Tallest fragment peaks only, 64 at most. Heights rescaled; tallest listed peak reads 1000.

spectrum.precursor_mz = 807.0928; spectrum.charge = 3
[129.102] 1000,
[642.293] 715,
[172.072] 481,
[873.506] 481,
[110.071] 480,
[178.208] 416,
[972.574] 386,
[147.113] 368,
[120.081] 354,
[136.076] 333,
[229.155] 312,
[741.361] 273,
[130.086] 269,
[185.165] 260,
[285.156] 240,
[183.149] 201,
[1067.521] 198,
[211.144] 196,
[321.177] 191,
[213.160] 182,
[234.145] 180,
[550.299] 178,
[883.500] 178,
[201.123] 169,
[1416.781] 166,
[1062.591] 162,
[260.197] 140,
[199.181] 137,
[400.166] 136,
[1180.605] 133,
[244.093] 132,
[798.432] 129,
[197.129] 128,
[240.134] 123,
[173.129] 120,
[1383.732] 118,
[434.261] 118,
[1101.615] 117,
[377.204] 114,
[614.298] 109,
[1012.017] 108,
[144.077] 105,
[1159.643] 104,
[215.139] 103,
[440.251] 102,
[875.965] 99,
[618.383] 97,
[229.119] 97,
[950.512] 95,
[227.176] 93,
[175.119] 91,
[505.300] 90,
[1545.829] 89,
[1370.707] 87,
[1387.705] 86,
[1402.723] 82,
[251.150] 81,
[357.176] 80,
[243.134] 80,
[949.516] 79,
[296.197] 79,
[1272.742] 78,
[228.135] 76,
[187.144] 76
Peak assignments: Imm-H = 110.071; Imm-F = 120.081; y1-H2O = 129.102; y1-NH3 = 130.086; Imm-Y = 136.076; y1 = 147.113; y3 = 377.204; y4 = 505.300; y5 = 618.383; y7 = 883.500; y9 = 1159.643; y10 = 1272.742; y12 = 1416.781; y13 = 1545.829
Putative peptide: (ac)-QIISNAGFEGSIYIHQIKTEK as its M+1 isotope, tentative, 50% / (ac)-QIISN(deam)AGFEGSIYIHQIKTEK, doubtful, 30% / (ac)-Q(deam)IISNAGFEGSIYIHQIKTEK, doubtful, 5%

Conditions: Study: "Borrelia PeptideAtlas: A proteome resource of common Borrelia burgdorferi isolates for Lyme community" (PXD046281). The specimen is from Borreliella burgdorferi. Sample details: run type: fraction series; strain: B31-5A4; extract: total proteome, high pH reversed-phase fractionation; fraction: fraction 7.